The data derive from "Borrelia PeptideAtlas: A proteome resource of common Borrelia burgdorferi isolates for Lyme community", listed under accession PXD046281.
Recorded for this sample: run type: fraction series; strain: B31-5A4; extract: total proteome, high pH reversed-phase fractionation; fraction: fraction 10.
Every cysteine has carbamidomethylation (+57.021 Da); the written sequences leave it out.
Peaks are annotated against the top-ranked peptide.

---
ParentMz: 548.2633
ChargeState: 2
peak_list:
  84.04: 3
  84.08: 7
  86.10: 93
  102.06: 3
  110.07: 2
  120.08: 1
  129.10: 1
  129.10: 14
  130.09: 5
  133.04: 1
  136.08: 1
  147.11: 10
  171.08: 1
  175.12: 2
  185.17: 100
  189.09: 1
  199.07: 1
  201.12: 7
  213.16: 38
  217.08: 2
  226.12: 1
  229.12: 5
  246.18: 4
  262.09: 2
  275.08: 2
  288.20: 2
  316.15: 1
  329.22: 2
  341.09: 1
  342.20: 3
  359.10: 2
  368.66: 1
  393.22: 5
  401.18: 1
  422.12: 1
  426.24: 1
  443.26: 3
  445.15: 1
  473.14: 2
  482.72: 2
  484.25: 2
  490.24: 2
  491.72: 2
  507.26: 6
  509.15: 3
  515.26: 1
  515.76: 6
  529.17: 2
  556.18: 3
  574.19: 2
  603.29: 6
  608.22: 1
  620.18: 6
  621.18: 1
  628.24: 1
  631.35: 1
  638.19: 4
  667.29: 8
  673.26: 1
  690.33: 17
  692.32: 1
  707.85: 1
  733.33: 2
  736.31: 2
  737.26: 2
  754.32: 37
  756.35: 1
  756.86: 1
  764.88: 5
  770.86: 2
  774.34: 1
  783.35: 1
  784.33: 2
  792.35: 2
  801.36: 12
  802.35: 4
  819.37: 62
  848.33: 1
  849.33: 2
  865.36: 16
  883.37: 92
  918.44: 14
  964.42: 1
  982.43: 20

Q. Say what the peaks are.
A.
ion	m/z
a2	185.17
imm(L/I)	86.10
y7	883.37
y7-CH4SO	819.37
b2	213.16
y6	754.32
y8	982.43
y6-CH4SO	690.33
y7-H2O	865.36
y1-H2O	129.10
y8-CH4SO	918.44
y1	147.11
y5	667.29
imm(K-NH3)	84.08
int. VE-CO	201.12
y5-CH4SO	603.29
y4	507.26
int. VE	229.12
y1-NH3	130.09
y3	393.22
y2	246.18
imm(E)	102.06
b3	342.20
int. SCNM[+15.9949]	509.15
imm(E-H2O)	84.04
y4-CH4SO	443.26
y4-NH3	490.24
y8++	491.72
y6-H2O	736.31
int. NM[+15.9949]	262.09
int. CN	275.08
int. ES	217.08
y8-H2O++	482.72
y3-CH4SO	329.22
int. ES-CO	189.09
imm(C(cam))	133.04
y8-H2O	964.42
int. CNM[+15.9949]	422.12
y6-H2O++	368.66
int. VES	316.15
int. ES-H2O	199.07

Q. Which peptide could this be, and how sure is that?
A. IVESCNM[+15.9949]VK
Reliability: 0.99
Not ruled out: none close

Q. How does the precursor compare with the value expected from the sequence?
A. The calculated value is m/z 548.2623, and the resulting error is +1.9 ppm.

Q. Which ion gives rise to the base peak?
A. That peak, m/z 185.17, is a2: the first 2 residues (IV), charge 1+, minus CO.